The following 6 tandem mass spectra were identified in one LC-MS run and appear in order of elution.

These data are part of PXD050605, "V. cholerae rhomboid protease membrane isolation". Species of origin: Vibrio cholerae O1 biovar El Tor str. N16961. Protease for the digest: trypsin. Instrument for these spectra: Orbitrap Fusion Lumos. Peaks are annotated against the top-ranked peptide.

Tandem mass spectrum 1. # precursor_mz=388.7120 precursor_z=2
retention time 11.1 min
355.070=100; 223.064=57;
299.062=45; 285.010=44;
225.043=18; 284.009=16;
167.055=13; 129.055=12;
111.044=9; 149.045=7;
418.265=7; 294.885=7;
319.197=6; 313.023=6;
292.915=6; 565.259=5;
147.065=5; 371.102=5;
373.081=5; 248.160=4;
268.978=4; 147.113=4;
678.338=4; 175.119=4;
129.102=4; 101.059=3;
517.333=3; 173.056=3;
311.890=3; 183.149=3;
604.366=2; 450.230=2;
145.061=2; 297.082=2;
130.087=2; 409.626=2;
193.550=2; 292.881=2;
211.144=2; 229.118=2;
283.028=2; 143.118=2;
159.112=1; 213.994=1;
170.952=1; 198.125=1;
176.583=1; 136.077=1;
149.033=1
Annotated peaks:
418.27 y4
319.20 y3
248.16 y2
147.11 y1
129.10 y1-H2O
517.33 y5
173.06 b2
604.37 y6
145.06 a2
130.09 y1-NH3
Sequence: DGSVVATK - probable, 90%
Elemental formula: C32H57N9O13
Mass error: +2.4 ppm
Matched intensity: 9%

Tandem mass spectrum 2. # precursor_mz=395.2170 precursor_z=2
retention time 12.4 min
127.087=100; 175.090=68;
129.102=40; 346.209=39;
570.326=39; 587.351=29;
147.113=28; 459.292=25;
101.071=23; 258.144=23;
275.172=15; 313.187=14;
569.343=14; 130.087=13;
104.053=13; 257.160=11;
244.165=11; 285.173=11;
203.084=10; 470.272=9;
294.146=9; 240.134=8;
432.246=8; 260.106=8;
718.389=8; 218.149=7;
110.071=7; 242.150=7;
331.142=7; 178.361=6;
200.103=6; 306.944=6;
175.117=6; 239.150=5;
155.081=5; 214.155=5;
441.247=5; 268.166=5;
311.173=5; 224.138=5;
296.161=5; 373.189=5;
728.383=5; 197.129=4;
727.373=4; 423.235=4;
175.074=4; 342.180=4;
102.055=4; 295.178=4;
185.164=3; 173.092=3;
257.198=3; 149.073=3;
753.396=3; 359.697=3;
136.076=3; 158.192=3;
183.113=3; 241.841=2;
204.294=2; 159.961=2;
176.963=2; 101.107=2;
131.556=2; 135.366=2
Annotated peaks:
175.09 a2
129.10 y1-H2O
346.21 y3
570.33 y5-NH3
587.35 y5
147.11 y1
459.29 y4
101.07 immonium Q
258.14 y2-NH3
275.17 y2
313.19 internal-QLA
130.09 y1-NH3
104.05 immonium M
257.16 y2-H2O
203.08 b2
260.11 internal-MQ
718.39 y6
242.15 internal-QL
331.14 b3
200.10 internal-AQ
214.16 internal-QL-CO
441.25 internal-QLAQ
373.19 internal-MQL
359.70 y6^2
101.11 immonium K
Sequence: AMQLAQK - secure, 99%
Elemental formula: C33H60N10O10S
Mass error: -2.5 ppm
Matched intensity: 59%

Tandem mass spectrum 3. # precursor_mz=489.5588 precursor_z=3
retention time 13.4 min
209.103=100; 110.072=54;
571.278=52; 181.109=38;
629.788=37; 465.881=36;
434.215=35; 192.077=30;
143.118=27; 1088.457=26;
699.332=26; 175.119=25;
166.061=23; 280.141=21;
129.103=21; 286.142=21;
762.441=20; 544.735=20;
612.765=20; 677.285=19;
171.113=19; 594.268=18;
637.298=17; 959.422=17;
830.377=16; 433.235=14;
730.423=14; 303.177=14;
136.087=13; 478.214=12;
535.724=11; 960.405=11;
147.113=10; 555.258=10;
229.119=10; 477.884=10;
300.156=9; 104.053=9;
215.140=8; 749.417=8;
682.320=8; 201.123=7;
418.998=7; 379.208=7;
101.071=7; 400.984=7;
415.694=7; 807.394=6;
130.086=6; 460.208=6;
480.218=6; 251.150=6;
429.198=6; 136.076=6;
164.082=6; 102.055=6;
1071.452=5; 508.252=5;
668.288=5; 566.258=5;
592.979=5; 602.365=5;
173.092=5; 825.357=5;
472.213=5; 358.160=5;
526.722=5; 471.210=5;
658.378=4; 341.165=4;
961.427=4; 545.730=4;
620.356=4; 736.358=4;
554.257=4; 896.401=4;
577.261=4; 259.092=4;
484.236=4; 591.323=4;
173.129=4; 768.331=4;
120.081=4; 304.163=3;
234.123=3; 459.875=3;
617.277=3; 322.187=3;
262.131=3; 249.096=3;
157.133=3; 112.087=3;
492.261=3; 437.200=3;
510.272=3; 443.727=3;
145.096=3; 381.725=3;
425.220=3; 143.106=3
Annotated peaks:
209.10 b2
110.07 immonium H
571.28 y4
181.11 a2
629.79 y10^2
465.88 y11^3
434.22 y3
143.12 internal-AV-CO
1088.46 y8
699.33 y5
175.12 y1
280.14 b3
286.14 y4^2
544.74 y8^2
171.11 internal-AV
594.27 y9^2
637.30 b6
959.42 y7
830.38 y6
303.18 y2
535.72 y8-H2O^2
229.12 internal-VE
300.16 internal-AVE
104.05 immonium M
201.12 internal-VE-CO
379.21 b4
101.07 immonium Q
415.69 y6^2
480.22 y7^2
429.20 internal-AVEE
102.06 immonium E
508.25 b5
358.16 internal-VEE
471.21 y7-H2O^2
554.26 y4-NH3
896.40 b8
259.09 internal-EE
768.33 b7
262.13 b3-H2O
112.09 immonium R-NH3
Sequence: AHAVEEMQHMQR - secure, 99%
Elemental formula: C59H95N21O19S2
Mass error: -0.6 ppm
Matched intensity: 63%

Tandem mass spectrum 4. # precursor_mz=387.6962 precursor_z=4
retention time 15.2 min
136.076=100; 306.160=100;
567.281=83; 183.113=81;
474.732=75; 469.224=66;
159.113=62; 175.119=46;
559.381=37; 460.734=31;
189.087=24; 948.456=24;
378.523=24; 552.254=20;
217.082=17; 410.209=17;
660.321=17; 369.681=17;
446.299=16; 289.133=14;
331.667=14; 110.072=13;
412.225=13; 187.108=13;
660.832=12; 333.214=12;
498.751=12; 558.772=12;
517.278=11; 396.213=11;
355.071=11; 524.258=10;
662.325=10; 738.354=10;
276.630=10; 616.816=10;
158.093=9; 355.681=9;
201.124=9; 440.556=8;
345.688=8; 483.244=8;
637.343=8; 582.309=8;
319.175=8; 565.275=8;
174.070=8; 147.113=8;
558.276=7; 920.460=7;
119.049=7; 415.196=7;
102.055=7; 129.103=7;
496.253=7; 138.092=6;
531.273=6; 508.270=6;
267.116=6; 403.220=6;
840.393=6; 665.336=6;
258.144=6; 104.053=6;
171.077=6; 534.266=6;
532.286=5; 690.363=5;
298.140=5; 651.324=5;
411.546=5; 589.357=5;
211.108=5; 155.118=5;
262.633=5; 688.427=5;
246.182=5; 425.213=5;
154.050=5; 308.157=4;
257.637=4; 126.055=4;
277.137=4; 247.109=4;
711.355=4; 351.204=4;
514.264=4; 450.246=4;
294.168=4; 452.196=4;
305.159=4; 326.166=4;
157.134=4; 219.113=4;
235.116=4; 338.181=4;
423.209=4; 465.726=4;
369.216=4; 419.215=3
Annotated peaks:
136.08 immonium Y
306.16 y2
567.28 y8^2
474.73 b8-H2O^2
469.22 y3
159.11 internal-VS-CO
175.12 y1
948.46 b8-H2O
378.52 y8^3
552.25 internal-HREE
410.21 b7-H2O^2
289.13 y2-NH3
110.07 immonium H
187.11 internal-VS
498.75 y7^2
558.77 y8-NH3^2
616.82 y9^2
158.09 y1-NH3
201.12 a2
440.56 y10^3
345.69 b6-H2O^2
582.31 y4
558.28 y8-H2O^2
415.20 internal-REE
102.06 a1
531.27 b9-H2O^2
840.39 y6
104.05 immonium M
534.27 b5-H2O
690.36 b6-H2O
298.14 b3-H2O
651.32 y10-H2O^2
411.55 y9^3
211.11 b2-H2O
711.36 y5
294.17 internal-HR
452.20 y3-NH3
235.12 y3^2
423.21 internal-HRE
419.22 b7^2
Sequence: EVSVHREEIYMR - secure, 99%
Elemental formula: C66H106N20O21S
Mass error: -0.3 ppm
Matched intensity: 58%
Looks chimeric with: SEILSVK (2+), giving y1 147.11, b2 217.08, y2 246.18, y3 333.21, y4 446.30, y5 559.38, y6 688.43

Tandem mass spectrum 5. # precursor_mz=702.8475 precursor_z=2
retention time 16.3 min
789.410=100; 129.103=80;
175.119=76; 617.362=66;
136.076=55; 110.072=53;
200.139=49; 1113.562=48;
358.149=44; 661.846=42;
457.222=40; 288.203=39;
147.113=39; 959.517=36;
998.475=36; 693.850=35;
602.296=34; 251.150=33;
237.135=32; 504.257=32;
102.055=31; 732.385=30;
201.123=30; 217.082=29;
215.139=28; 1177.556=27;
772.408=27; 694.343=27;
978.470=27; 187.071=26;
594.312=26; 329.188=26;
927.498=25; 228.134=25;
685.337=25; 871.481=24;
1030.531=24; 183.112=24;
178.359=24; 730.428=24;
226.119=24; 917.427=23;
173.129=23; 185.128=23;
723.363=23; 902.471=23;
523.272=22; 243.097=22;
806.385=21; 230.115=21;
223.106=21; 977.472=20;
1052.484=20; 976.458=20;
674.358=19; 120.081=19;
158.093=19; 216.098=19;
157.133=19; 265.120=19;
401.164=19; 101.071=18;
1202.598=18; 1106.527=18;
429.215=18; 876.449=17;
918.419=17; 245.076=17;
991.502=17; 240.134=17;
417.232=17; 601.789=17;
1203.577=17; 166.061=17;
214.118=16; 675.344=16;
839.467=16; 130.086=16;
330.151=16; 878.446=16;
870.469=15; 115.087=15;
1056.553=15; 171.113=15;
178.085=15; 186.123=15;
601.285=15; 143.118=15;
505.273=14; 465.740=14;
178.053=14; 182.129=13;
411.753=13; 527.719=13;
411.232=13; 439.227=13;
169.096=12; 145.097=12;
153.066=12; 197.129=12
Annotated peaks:
175.12 y1
200.14 a2
1113.56 y12-CH4SO
693.85 precursor-H2O^2
504.26 y5
102.06 immonium E
1177.56 y12
694.34 precursor-NH3^2
927.50 y10-CH4SO
228.13 b2
730.43 y7
158.09 y1-NH3
101.07 a1
991.50 y10
439.23 y8^2
Sequence: QVGEGGM[Oxidation]LLSGGQR - probable, 90%
Elemental formula: C56H97N19O21S
Mass error: -1.6 ppm
Matched intensity: 18%

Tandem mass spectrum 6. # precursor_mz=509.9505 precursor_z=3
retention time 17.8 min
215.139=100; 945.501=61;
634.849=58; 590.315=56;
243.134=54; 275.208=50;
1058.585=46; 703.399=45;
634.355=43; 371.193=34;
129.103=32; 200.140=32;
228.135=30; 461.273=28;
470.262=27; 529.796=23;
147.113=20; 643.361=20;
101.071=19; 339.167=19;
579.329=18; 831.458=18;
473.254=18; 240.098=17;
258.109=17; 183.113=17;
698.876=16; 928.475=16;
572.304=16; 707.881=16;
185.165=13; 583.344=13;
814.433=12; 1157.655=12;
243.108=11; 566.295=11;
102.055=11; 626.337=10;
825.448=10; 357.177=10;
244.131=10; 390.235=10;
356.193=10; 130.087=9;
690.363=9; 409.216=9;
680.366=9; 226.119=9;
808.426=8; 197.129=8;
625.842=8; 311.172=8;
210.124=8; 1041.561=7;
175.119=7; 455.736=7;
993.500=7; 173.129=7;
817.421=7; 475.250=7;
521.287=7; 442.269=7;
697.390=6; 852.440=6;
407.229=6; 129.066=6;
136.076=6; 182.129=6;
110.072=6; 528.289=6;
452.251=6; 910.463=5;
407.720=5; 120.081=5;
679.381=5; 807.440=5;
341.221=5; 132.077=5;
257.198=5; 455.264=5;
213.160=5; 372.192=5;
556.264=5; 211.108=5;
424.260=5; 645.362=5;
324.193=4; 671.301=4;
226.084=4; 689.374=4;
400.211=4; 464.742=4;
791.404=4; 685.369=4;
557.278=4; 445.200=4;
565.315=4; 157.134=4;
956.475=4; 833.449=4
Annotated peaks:
215.14 a2
945.50 y8
634.85 y11-NH3^2
590.32 y5
243.13 b2
275.21 y2
1058.59 y9
703.40 y6
634.36 y11-H2O^2
371.19 b3
129.10 y1-H2O
200.14 internal-QV-CO
228.14 internal-QV
461.27 y4
470.26 b4
529.80 y9^2
147.11 y1
643.36 y11^2
101.07 immonium Q
339.17 internal-EQV-H2O
579.33 y10^2
831.46 y7
473.25 y8^2
240.10 internal-EQ-H2O
258.11 internal-EQ
698.88 y12-H2O^2
928.48 y8-NH3
572.30 y5-H2O
707.88 y12^2
185.17 internal-VI-CO
583.34 b5
814.43 y7-NH3
1157.66 y10
243.11 internal-NQ
102.06 immonium E
825.45 b7
357.18 internal-EQV
244.13 internal-DK
390.24 y3
356.19 internal-INQ
130.09 y1-NH3
680.37 b6-NH3
808.43 b7-NH3
1041.56 y9-NH3
521.29 y9-NH3^2
442.27 a4
697.39 b6
407.23 y7-H2O^2
452.25 b4-H2O
407.72 y7-NH3^2
679.38 b6-H2O
807.44 b7-H2O
341.22 internal-QVI
257.20 y2-H2O
455.26 internal-QVIN
213.16 internal-VI
464.74 y8-NH3^2
Sequence: LEQVINQLEADKK - secure, 99%
Elemental formula: C66H114N18O23
Mass error: -0.5 ppm
Matched intensity: 81%